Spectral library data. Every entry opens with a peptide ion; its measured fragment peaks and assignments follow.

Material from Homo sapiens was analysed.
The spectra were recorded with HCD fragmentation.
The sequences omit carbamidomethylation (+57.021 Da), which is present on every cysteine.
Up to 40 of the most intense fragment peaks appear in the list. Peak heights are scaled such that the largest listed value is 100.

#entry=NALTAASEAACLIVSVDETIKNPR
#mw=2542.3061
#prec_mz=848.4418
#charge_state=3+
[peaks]
1714.924  10 <y15>
1643.897  13 <y14>
1370.766  24 <y12>
1257.683  43 <y11>
1182.655  11
1158.613  34 <y10>
1071.587  10 <y9>
999.528  9
972.518  15 <y8>
898.600  10
870.488  14
867.567  34
858.488  9
785.519  14
684.404  20
672.432  12
657.431  12
571.321  100
554.301  19
514.310  10 <y4>
433.134  18
425.214  19
400.221  11 <b4>
386.215  12 <y3>
382.210  10 <b4-H2O>
341.147  12
326.147  16
299.172  37 <b3>
271.104  12
259.093  12
240.135  10
215.140  11
202.083  15
186.088  29 <b2>
183.150  11
175.120  10 <y1>
158.093  30 <a2>
136.076  32
129.103  26
120.081  16
Conf.: 99%

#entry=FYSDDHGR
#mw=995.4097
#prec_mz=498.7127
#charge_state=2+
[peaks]
883.363  3
849.347  22 <y7>
831.337  3 <y7-H2O>
768.332  3
752.406  2
687.410  4
686.285  100 <y6>
669.262  4 <y6-NH3>
668.275  7 <y6-H2O>
639.290  2
626.251  2
599.253  13 <y5>
589.317  2
574.326  5
573.327  3
489.707  4 <prec-H2O(2+)>
484.226  19 <y4>
476.228  2
460.240  7
425.178  13 <y7(2+)>
416.170  3 <y7-H2O(2+)>
369.199  48 <y3>
343.646  13 <y6(2+)>
334.641  4 <y6-H2O(2+)>
311.139  9 <b2>
308.124  4
283.144  65 <a2>
248.160  4
235.120  3
232.140  6 <y2>
231.113  6
215.139  3
187.144  3
175.119  9 <y1>
159.113  5
147.113  5
136.076  70 <Y immonium>
129.102  6
120.081  63 <F immonium>
110.072  4 <H immonium>
Conf.: 99%